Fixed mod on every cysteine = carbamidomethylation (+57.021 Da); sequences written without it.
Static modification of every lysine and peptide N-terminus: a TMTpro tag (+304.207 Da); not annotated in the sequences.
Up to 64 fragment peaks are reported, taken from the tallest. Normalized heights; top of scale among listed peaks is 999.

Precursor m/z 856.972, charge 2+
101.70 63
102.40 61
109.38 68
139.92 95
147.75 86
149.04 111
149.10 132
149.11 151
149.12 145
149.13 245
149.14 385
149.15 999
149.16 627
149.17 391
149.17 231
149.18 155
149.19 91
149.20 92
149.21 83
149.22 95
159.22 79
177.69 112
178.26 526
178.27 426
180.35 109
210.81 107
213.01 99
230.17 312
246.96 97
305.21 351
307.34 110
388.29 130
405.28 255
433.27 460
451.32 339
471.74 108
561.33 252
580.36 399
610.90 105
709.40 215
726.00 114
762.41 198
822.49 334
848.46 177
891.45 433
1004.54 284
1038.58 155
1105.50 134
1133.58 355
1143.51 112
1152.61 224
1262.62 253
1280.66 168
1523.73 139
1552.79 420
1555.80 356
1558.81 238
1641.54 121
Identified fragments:
* 451.32 = y1
* 580.36 = y2
* 709.40 = y3
* 822.49 = y4
* 1038.58 = y6
* 1152.61 = y7
* 1280.66 = y8
* 433.27 = b1
* 561.33 = b2
* 762.41 = b4
* 891.45 = b5
* 1004.54 = b6
* 1133.58 = b7
* 1262.62 = b8
* 405.28 = a1
* 848.46 = precursor-NH3++
* 305.21 = intact tag
ID: QQNSELEEK, very strong, 99%
Modified residues: only the fixed ones
Calculated mass: 1711.9238 Da
Bond coverage: 8 of 8
Neutral mass: 1711.929 Da
Residues whose order the peaks leave open: none

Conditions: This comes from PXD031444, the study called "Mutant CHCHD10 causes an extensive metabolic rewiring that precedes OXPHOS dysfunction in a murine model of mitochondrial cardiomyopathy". Biological source: Mus musculus. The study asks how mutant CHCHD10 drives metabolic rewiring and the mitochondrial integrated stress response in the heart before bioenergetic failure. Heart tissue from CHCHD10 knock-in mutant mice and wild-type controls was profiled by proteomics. Heart tissue was minced, homogenized and lysed in 9 M urea, 50 mM Tris pH 8 with phosphatase and protease inhibitors. LC-MS/MS was run on an Orbitrap Fusion Lumos. Sample details: material: heart. Protein digestion was performed with trypsin. MS2 spectra: HCD, acquired on Orbitrap Fusion Lumos.